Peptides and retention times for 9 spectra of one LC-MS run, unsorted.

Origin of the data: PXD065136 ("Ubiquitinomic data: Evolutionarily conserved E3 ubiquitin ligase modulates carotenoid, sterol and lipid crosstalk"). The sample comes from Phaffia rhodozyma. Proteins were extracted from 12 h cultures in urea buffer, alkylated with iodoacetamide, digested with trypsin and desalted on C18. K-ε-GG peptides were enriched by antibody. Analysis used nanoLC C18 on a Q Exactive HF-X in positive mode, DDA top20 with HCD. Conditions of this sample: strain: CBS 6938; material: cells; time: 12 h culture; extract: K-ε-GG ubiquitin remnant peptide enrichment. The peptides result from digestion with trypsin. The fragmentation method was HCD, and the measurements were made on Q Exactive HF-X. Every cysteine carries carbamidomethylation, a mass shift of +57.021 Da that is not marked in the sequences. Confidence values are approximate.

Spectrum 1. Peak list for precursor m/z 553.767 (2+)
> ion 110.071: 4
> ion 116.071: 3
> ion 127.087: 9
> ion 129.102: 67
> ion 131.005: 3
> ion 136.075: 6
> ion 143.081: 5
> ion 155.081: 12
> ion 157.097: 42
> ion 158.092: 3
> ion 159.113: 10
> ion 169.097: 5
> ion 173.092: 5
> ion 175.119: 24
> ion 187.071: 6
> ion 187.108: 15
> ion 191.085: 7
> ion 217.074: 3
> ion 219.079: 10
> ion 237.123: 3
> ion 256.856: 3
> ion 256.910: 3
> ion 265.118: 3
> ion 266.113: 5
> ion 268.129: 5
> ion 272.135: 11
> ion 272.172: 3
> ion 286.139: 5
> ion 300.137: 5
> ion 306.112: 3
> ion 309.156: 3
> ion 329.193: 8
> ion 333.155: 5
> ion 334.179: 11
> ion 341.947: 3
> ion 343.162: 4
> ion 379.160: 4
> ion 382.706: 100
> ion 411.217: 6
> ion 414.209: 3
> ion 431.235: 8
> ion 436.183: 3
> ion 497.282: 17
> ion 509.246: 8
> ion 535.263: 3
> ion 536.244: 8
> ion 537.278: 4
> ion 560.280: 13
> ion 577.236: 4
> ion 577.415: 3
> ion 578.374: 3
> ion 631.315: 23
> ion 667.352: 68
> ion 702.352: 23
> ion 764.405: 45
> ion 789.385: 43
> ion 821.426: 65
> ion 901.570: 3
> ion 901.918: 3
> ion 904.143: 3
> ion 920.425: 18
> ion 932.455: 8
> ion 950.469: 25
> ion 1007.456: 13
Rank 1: VSMSAAEQQR
Reliability: secure, 99%
Annotation: 158.092: y1-NH3, 159.113: a2, 169.097: b2-H2O, 175.119: y1, 187.108: b2, 300.137: b3-H2O, 306.112: internal SMS, 414.209: y3-NH3, 431.235: y3, 560.280: y4, 631.315: y5, 702.352: y6, 789.385: y7, 920.425: y8, 1007.456: y9
RT (min): 22.1

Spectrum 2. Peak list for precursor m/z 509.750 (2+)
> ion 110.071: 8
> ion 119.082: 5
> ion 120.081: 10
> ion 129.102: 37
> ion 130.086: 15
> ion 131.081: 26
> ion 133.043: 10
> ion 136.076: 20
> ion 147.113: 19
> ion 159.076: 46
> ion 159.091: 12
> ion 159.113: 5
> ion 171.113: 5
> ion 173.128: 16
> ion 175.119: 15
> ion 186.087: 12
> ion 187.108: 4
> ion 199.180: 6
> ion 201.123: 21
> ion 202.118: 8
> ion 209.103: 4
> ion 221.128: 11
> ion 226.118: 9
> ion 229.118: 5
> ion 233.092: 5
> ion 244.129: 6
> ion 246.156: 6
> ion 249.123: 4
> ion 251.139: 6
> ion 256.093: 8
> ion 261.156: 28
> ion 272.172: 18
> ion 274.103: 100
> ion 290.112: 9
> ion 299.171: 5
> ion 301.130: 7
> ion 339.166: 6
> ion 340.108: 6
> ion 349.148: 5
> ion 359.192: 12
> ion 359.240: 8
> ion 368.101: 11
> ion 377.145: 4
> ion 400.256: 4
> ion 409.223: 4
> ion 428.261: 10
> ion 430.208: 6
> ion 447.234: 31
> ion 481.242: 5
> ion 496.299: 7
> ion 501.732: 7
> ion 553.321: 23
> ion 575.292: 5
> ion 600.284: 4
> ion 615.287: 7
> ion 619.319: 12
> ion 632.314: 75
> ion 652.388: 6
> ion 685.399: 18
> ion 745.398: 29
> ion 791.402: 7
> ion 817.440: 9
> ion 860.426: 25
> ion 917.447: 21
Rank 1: TGDIGQWNK
Reliability: secure, 99%
Annotation: 129.102: y1-H2O, 130.086: y1-NH3, 131.081: a2, 147.113: y1, 159.076: b2, 159.091: Imm-W, 171.113: internal IG, 186.087: internal GQ, 201.123: internal DI-CO, 229.118: internal DI, 244.129: y2-NH3, 256.093: b3-H2O, 261.156: y2, 274.103: b3, 299.171: internal IGQ, 301.130: internal WN, 430.208: y3-NH3, 447.234: y3, 575.292: y4, 615.287: y5-NH3, 632.314: y5, 745.398: y6, 860.426: y7, 917.447: y8
RT (min): 33.8

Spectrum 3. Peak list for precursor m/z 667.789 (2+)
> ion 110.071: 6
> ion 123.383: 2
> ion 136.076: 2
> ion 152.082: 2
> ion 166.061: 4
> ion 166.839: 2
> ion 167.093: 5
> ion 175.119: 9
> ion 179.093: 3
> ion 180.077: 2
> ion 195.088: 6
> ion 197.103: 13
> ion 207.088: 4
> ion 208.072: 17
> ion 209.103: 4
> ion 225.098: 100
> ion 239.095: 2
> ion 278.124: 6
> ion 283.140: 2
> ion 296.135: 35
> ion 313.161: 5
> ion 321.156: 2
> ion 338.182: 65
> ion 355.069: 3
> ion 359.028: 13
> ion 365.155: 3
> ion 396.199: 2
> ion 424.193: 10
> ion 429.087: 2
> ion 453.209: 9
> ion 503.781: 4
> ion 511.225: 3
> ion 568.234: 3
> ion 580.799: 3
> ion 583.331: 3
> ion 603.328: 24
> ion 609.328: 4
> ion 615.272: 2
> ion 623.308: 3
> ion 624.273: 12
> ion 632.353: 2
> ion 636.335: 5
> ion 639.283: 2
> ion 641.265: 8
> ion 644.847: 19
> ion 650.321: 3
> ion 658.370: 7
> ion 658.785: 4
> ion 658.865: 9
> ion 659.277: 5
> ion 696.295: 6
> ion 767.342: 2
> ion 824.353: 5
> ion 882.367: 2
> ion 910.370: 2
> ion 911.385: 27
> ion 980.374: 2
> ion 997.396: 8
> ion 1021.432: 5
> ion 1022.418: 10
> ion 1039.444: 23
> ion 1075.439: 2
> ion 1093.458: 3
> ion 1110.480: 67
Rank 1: SHAQSQQDDYR
Reliability: secure, 99%
Annotation: 110.071: Imm-H, 136.076: Imm-Y, 175.119: y1, 197.103: a2, 207.088: b2-H2O, 209.103: internal HA, 225.098: b2, 278.124: b3-H2O, 296.135: b3, 321.156: y2-NH3, 338.182: y2, 396.199: a4, 424.193: b4, 453.209: y3, 511.225: b5, 568.234: y4, 615.272: y10-H2O++, 624.273: y10++, 639.283: b6, 658.785: prec-H2O++, 659.277: prec-NH3++, 696.295: y5, 767.342: b7, 824.353: y6, 882.367: b8, 911.385: y7, 980.374: b9-NH3, 997.396: b9, 1021.432: y8-H2O, 1022.418: y8-NH3, 1039.444: y8, 1093.458: y9-NH3, 1110.480: y9
RT (min): 7.7

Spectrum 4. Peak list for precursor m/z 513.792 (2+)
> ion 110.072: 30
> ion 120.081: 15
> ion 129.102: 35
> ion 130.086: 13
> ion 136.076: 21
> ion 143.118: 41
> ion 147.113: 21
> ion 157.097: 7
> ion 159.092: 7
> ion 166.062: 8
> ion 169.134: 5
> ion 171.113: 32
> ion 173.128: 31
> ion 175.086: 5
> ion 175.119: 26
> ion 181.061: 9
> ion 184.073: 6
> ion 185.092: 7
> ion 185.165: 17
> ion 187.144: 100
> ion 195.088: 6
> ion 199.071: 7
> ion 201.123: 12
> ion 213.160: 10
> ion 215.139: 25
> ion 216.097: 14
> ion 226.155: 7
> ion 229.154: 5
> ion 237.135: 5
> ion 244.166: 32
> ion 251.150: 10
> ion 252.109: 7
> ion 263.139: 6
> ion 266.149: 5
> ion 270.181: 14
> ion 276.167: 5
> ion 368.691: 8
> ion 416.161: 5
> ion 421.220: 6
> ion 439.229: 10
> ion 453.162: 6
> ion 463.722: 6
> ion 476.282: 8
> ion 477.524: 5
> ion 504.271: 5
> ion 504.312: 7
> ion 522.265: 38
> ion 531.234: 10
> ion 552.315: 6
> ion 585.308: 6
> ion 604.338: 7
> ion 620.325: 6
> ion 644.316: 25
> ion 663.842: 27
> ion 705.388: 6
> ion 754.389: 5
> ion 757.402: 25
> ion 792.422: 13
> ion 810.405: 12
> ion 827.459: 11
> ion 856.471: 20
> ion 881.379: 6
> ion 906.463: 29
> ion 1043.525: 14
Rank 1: AVVLLCSHK
Reliability: secure, 99%
Annotation: 110.072: Imm-H, 129.102: y1-H2O, 130.086: y1-NH3, 143.118: a2, 147.113: y1, 171.113: b2, 270.181: b3, 531.234: y4, 644.316: y5, 757.402: y6, 856.471: y7
Likely co-fragmented peptide: TLSPVHNSTQSLTR, 3+, precursor 514.27. Ions: 175.119: y1, 215.139: b2, 276.167: y2, 476.282: y4, 604.338: y5, 705.388: y6, 792.422: y7, 906.463: y8, 1043.525: y9
RT (min): 31.6

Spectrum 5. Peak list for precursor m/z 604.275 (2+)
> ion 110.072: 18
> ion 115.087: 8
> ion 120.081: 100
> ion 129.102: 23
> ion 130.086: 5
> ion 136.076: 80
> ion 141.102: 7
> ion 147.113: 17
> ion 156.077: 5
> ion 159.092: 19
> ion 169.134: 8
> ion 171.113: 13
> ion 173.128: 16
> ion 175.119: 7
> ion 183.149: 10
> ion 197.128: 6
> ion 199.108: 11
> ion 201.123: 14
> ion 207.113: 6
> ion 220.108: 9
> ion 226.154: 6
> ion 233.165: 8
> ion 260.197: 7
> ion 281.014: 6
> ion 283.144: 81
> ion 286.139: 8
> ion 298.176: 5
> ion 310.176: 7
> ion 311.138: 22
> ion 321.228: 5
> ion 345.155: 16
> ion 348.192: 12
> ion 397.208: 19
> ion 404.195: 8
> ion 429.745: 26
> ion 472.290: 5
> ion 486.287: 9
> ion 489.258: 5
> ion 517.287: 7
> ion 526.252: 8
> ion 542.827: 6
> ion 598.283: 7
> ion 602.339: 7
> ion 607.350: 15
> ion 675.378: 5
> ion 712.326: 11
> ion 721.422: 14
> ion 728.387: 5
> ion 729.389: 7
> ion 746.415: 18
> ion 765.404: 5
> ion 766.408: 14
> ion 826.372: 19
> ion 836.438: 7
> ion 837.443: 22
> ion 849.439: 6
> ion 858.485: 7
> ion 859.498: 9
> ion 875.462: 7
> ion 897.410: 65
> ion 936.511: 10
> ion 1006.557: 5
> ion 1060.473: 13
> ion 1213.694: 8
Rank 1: FYANWESYK
Reliability: secure, 99%
Annotation: 120.081: Imm-F, 129.102: y1-H2O, 130.086: y1-NH3, 136.076: Imm-Y, 147.113: y1, 159.092: Imm-W, 283.144: a2, 310.176: y2, 311.138: b2, 397.208: y3, 526.252: y4, 712.326: y5, 826.372: y6, 897.410: y7, 1060.473: y8
RT (min): 70.4

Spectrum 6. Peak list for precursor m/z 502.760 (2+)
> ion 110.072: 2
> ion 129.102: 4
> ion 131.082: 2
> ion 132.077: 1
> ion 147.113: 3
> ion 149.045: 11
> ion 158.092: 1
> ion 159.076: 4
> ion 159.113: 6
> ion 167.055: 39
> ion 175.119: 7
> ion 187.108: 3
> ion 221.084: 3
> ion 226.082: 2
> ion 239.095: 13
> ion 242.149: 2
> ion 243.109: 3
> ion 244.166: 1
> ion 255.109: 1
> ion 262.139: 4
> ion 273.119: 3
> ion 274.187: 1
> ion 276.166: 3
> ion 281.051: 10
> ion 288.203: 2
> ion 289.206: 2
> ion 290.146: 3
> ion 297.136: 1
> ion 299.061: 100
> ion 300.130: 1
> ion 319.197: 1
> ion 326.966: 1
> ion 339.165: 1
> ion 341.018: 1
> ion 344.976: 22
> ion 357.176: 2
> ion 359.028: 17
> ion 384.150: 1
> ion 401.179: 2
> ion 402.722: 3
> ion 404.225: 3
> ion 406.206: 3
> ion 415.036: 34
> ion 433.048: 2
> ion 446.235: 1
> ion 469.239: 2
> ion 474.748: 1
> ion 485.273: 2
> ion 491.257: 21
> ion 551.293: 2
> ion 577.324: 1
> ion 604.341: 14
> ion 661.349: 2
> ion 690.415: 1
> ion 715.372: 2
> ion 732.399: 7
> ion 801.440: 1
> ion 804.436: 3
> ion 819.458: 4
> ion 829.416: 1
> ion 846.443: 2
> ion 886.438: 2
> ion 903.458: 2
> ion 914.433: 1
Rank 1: TGNQLSQTR
Reliability: secure, 99%
Annotation: 131.082: a2, 158.092: y1-NH3, 159.076: b2, 175.119: y1, 255.109: b3-H2O, 273.119: b3, 276.166: y2, 384.150: b4-NH3, 401.179: b4, 404.225: y3, 491.257: y4, 604.341: y5, 715.372: y6-NH3, 732.399: y6, 829.416: y7-NH3, 846.443: y7, 886.438: y8-NH3, 903.458: y8
RT (min): 11.0

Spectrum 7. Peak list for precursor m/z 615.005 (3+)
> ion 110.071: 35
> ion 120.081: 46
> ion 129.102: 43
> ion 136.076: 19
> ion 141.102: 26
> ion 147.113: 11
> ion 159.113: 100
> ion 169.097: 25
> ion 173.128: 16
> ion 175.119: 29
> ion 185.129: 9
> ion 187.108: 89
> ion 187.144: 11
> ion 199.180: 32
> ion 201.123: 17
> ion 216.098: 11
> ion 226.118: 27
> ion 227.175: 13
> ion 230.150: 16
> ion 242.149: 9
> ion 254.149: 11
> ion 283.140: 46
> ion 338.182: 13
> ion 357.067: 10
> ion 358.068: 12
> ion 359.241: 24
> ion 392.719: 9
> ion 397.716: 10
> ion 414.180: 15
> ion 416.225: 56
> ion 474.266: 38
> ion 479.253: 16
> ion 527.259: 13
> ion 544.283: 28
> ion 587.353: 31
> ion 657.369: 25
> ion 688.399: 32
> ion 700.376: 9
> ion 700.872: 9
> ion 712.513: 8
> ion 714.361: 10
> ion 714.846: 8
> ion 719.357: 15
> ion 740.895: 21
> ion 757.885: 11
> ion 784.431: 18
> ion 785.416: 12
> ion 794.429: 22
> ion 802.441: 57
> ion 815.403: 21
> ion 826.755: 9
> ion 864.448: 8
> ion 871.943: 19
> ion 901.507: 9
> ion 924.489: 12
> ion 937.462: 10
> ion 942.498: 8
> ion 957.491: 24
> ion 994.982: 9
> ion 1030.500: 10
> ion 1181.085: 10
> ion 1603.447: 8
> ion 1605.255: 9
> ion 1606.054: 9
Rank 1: TKPQPGVFSVNTIDIAR
Reliability: secure, 99%
Annotation: 120.081: Imm-F, 175.119: y1, 230.150: b2, 254.149: internal PGV, 283.140: internal QPG, 359.241: y3, 392.719: y7-H2O++, 474.266: y4, 587.353: y5, 688.399: y6, 784.431: y7-H2O, 785.416: y7-NH3, 802.441: y7, 901.507: y8, 924.489: b9-H2O, 942.498: b9
RT (min): 76.7

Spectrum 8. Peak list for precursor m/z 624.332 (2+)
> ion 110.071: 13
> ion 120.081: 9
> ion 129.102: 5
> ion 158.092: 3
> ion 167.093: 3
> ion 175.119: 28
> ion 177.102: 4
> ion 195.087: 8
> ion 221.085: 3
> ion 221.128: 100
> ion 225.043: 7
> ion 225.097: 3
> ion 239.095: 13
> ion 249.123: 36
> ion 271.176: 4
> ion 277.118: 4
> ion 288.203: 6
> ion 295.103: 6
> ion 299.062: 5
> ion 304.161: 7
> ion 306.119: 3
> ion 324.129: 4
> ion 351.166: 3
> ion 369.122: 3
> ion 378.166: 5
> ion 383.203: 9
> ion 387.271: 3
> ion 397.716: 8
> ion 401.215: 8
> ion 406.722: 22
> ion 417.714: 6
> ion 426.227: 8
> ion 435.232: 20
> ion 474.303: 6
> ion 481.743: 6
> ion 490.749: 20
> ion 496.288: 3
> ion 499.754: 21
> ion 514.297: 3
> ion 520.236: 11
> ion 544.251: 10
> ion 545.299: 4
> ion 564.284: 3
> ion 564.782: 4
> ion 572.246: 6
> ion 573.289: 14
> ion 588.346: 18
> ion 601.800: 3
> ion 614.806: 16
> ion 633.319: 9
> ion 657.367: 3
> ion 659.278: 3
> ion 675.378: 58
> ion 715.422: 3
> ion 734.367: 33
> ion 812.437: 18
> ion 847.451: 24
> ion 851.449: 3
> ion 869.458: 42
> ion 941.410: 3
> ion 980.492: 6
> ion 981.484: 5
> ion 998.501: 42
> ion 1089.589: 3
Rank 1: GTK(gg)LTISEER
Reliability: secure, 99%
Annotation: 158.092: y1-NH3, 175.119: y1, 304.161: y2, 383.203: b3-H2O, 401.215: b3, 496.288: b4-H2O, 514.297: b4, 520.236: y4, 545.299: y8++, 633.319: y5, 734.367: y6, 847.451: y7, 1089.589: y8
RT (min): 26.9

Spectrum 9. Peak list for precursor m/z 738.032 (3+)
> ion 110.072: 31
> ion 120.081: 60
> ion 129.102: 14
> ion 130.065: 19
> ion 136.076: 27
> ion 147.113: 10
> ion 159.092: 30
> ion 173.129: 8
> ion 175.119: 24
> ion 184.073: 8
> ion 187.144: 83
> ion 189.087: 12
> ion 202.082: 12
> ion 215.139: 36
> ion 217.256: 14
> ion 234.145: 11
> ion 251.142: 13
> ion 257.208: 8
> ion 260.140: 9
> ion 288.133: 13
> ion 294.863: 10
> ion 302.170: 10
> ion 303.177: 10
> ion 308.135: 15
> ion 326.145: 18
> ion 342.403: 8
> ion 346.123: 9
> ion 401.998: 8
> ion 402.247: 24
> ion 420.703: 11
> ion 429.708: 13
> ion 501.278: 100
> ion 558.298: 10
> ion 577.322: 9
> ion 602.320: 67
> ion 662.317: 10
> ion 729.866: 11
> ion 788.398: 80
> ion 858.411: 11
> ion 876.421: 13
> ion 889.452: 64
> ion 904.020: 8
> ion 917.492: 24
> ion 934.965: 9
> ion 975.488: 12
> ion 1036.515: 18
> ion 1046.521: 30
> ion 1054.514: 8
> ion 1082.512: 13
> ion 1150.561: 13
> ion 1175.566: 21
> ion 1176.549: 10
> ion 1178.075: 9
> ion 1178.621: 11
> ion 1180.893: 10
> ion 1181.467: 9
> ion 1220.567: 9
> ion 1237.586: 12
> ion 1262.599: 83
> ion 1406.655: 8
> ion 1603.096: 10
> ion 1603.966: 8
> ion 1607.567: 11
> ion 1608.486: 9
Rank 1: TSHPPGPTTVSNFTWTPTQR
Reliability: secure, 99%
Annotation: 110.072: Imm-H, 120.081: Imm-F, 159.092: Imm-W, 175.119: y1, 184.073: internal SN-H2O, 189.087: b2, 202.082: internal SN, 251.142: y4++, 260.140: internal TW-CO, 288.133: internal TW, 302.170: internal TTV, 303.177: y2, 308.135: b3-H2O, 326.145: b3, 429.708: b9-H2O++, 501.278: y4, 602.320: y5, 662.317: b13++, 788.398: y6, 858.411: b9-H2O, 876.421: b9, 889.452: y7, 934.965: y17-H2O++, 975.488: b10, 1036.515: y8, 1150.561: y9, 1176.549: b12, 1220.567: y10-NH3, 1237.586: y10, 1406.655: b14-H2O
RT (min): 69.9